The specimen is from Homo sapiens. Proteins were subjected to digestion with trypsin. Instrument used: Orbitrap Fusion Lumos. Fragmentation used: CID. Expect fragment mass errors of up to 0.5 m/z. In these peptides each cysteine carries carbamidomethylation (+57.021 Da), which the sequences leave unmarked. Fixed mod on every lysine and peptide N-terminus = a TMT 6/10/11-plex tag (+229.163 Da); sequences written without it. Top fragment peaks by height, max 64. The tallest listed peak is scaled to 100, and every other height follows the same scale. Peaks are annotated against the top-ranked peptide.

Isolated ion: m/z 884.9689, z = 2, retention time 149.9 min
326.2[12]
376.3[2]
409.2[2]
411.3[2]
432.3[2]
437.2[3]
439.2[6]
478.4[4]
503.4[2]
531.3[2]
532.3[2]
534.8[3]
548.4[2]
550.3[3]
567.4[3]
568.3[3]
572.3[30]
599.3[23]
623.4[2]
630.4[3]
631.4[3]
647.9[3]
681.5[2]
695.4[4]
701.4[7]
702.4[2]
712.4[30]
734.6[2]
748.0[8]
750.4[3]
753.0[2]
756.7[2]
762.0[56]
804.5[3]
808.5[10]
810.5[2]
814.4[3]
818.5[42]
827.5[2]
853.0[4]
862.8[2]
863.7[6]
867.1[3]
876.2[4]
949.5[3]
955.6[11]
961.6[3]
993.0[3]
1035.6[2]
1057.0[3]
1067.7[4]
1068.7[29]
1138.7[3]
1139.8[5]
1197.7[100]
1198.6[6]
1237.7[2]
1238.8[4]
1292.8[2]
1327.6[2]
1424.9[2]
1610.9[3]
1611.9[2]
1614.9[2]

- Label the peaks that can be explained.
  y(5) (572.3); y(6) +E (701.4); y(7) +L (814.4); y(8) +F (961.6); b(3) +EAH (567.4); b(4) +Q (695.4); b(5) +L (808.5); b(6) +F (955.6); b(7) +L (1068.7); b(8) +E (1197.7); b(8)^2 (599.3); b(10)^2 +PE (712.4); b(11)^2 +V (762.0); b(12)^2 +L (818.5); b(3)-NH3 (550.3); precursor-H2O^2 (876.2); y(6) M+1 (702.4); b(8) M+1 (1198.6)

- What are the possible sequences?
  EAHQLFLEPEVLD
Certainty: near certain

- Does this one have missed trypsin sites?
  None were missed.